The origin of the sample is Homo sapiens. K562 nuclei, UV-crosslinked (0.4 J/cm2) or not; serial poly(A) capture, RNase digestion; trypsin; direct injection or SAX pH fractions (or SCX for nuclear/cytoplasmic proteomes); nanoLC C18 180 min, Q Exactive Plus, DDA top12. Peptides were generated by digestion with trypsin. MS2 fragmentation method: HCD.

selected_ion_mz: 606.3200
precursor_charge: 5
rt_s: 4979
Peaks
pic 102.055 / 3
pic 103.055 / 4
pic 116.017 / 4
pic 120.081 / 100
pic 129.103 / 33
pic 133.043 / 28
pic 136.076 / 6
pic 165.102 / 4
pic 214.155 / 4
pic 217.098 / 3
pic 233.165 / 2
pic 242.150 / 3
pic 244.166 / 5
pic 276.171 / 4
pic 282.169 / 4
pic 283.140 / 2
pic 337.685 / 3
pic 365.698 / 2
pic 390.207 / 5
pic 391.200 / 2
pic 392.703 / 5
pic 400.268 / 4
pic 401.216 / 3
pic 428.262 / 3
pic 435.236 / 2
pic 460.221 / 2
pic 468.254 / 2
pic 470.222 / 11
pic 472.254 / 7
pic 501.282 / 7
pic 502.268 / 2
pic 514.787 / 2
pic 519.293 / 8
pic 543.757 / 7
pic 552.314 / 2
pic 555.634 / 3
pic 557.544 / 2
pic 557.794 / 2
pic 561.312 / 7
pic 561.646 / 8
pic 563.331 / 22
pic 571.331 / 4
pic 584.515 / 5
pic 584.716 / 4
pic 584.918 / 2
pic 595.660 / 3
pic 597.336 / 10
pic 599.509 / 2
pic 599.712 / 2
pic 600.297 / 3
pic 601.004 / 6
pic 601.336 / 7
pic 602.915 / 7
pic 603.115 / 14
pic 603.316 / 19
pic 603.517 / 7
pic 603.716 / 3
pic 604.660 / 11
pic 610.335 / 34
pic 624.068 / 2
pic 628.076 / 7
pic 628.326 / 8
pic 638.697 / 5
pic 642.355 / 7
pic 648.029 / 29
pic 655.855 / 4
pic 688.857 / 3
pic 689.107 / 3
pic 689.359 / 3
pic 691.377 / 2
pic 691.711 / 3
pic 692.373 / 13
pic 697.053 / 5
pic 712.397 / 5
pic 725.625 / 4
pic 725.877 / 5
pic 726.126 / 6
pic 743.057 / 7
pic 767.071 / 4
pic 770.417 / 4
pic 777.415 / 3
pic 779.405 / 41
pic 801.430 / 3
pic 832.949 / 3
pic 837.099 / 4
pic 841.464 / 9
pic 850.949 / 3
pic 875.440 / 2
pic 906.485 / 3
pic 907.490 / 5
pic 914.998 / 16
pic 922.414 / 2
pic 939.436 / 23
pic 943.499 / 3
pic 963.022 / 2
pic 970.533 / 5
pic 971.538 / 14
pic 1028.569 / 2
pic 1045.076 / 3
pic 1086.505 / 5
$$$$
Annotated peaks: y(2)+ +PK (244.166), y(3)+ +R (400.268), y(4)+ +Y (563.331), y(4)++ (282.169), y(5)+ +E (692.373), y(6)+ +S (779.405), y(6)++ (390.207), y(7)+ +C[Carbamidomethyl] (939.436), y(7)++ (470.222), y(8)+ +F (1086.505), y(8)++ (543.757), y(9)++ +L (600.297), y(18)+++ (743.057), y(21)+++ +PNA (837.099), y(22)+++ +D (875.440), b(2)+ +KF (276.171), b(4)+ +KD (519.293), b(6)++ +PN (365.698), b(7)+ +A (801.430), b(7)++ (401.216), b(15)++ (841.464), b(15)+++ (561.312), b(16)++ +F (914.998), b(16)+++ (610.335), b(17)++ +L (971.538), b(17)+++ (648.029), b(18)++ +F (1045.076), b(18)+++ (697.053), y(1)-H2O+ (129.103), y(5)-H2O++ (337.685), y(7)-NH3+ (922.414), b(4)-H2O+ (501.282), b(4)-NH3+ (502.268), b(7)-NH3++ (392.703), b(15)-NH3++ (832.949), b(16)-NH3++ (906.485), b(17)-NH3++ (963.022), prec-NH3^5 (602.915), PNA internal (283.140), FKD internal (391.200), immonium E (102.055), immonium F (120.081), immonium C(cam) (133.043), immonium Y (136.076), b(15)+++ 13C (561.646), prec-NH3^5 13C (603.115), prec-NH3^5 13C2 (603.316), prec-NH3^5 13C3 (603.517)
Interpretation: KFKDPNAPKRPPSAFFLFC[Carbamidomethyl]SEYRPK
Match confidence: very high
Also possible: none in contention
Intensity explained: 73%
Source protein: High mobility group protein B1 (HMGB1, P09429)
Organism: Homo sapiens
Order taken from the database: K1-F2, P5-N6, P8-F15, P24-K25